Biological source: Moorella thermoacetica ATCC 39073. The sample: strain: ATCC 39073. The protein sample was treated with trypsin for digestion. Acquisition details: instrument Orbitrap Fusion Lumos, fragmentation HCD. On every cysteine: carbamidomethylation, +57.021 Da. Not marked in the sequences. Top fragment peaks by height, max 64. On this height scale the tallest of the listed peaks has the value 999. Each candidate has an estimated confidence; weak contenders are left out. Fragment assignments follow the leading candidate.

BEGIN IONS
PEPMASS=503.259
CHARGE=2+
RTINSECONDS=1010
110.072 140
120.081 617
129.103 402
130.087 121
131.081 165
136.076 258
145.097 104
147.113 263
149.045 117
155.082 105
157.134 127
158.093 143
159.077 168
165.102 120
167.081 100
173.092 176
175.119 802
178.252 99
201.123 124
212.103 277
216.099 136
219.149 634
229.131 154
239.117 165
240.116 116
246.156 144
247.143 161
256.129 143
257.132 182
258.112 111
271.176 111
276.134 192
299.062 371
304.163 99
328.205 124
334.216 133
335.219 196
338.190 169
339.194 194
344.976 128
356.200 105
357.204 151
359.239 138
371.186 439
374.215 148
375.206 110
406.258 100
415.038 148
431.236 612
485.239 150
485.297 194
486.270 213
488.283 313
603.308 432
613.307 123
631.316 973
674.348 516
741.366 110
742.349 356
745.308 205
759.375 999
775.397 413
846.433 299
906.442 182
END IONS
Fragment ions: 175.119 -> y1; 246.156 -> y2; 374.215 -> y4; 431.236 -> y5; 631.316 -> y7; 759.375 -> y8; 906.442 -> y9; 247.143 -> b2; 375.206 -> b3; 158.093 -> y1-NH3; 613.307 -> y7-H2O; 741.366 -> y8-H2O; 371.186 -> y8-H2O^2; 229.131 -> b2-H2O; 742.349 -> b8-H2O; 219.149 -> a2; 276.134 -> FQ internal; 120.081 -> immonium F
Proposed peptides:
  VFQEAGGAAR: very high
Explained intensity: 44%; Backbone bonds with an ion: 7 of 9; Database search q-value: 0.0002; Measured neutral mass: 1004.503 Da